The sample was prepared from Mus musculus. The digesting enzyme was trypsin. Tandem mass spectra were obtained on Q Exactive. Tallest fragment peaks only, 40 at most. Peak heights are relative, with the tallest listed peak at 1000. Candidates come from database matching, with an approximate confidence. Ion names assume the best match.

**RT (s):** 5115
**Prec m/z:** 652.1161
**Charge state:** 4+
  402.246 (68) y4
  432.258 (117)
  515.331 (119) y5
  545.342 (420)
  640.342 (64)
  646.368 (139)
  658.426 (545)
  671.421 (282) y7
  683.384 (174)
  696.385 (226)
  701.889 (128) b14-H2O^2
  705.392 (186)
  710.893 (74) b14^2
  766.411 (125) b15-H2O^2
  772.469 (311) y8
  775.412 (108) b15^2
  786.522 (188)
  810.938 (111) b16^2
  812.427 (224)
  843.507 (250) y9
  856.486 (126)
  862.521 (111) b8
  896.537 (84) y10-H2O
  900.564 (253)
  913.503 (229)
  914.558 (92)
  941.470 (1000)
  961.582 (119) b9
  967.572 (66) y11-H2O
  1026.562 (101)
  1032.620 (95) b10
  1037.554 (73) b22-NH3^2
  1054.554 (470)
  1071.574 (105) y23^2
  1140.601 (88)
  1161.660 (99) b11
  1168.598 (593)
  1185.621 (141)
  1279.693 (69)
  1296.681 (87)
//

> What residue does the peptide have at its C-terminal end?
Arginine, symbol R.

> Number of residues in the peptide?
27 residues.

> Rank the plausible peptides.
- VVHKAVLDVAETGTEAAAATGVIGGIR	99%

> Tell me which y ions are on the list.
y4, y5, y7, y8, y9 and y23.